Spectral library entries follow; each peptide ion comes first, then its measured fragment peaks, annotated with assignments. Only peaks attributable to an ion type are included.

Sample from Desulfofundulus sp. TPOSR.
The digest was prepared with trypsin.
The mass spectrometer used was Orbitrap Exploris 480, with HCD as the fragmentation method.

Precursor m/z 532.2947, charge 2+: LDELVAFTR
102.055 19 immonium E
175.120 29 y(1)
185.166 66 LV-CO internal
201.124 27 a(2)
213.161 31 LV internal
215.140 26 EL-CO internal
229.119 57 b(2)
243.136 17 EL internal
245.078 13 DE internal
358.162 58 b(3)
423.236 21 y(3)
471.248 12 b(4)
494.274 85 y(4)
593.343 100 y(5)
706.426 55 y(6)
835.470 52 y(7)
950.499 55 y(8)
Posterior probability: 0.99

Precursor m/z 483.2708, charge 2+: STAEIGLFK
102.056 5 immonium E
120.081 22 immonium F
129.103 9 y(1)-H2O
130.087 12 y(1)-NH3
145.098 7 TA-CO internal
147.114 13 y(1)
161.093 52 a(2)
171.077 28 b(2)-H2O
173.093 11 TA internal
189.088 34 b(2)
201.088 9 AE internal
242.114 18 b(3)-H2O
294.183 28 y(2)
407.267 6 y(3)
464.289 35 y(4)
474.265 11 precursor-H2O^2+
577.373 43 y(5)
688.408 5 y(6)-H2O
706.418 42 y(6)
777.454 100 y(7)
878.499 5 y(8)
Posterior probability: 0.99

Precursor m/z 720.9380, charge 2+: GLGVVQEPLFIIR
120.082 4 immonium F
129.103 26 GV-CO internal
143.118 13 a(2)
157.098 4 GV internal
171.113 10 b(2)
175.120 10 y(1)
228.135 49 b(3)
256.168 5 GVV internal
288.203 4 y(2)
299.209 45 a(4)
327.204 33 b(4)
357.181 4 VQE internal
398.278 17 a(5)
401.289 6 y(3)
426.273 7 b(5)
499.298 6 y(8)-H2O^2+
548.357 5 y(4)
758.495 92 y(6)
887.540 53 y(7)
997.591 6 y(8)-H2O
998.575 14 y(8)-NH3
1015.598 100 y(8)
1114.667 90 y(9)
1270.749 8 y(11)
Posterior probability: 0.99